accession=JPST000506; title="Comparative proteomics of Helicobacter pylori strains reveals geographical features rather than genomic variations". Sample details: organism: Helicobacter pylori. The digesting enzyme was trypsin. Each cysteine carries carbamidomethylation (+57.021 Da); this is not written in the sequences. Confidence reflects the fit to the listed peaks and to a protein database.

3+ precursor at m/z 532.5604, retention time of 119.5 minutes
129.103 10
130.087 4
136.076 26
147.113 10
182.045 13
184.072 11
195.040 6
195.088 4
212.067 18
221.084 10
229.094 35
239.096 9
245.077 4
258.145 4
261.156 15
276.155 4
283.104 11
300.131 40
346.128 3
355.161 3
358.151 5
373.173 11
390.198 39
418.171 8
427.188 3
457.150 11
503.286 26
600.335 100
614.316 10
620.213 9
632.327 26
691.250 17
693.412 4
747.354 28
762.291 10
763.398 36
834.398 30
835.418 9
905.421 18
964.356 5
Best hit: DM(+15.99)GHYAASDEINEK (0.99)
PTMs: oxidation on M2
Explained intensity: 44%
Backbone bonds with an ion: 10 of 13
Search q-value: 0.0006
Neutral mass: 1594.659 Da
Stretches of unproven order: D1-H4
Ions assigned:
m/z 129.10: y(1)-18
m/z 130.09: y(1)-17
m/z 136.08: Imm-Y
m/z 147.11: y(1)
m/z 195.09: internal GH
m/z 245.08: internal DE
m/z 258.15: y(2)-18
m/z 276.16: y(2)
m/z 346.13: b(6)^2+
m/z 358.15: internal GHY
m/z 373.17: y(3)-17
m/z 390.20: y(3)
m/z 457.15: b(4)
m/z 503.29: y(4)
m/z 614.32: y(5)-18
m/z 620.21: b(5)
m/z 632.33: y(5)
m/z 691.25: b(6)
m/z 747.35: y(6)
m/z 762.29: b(7)
m/z 905.42: y(8)
m/z 964.36: b(9)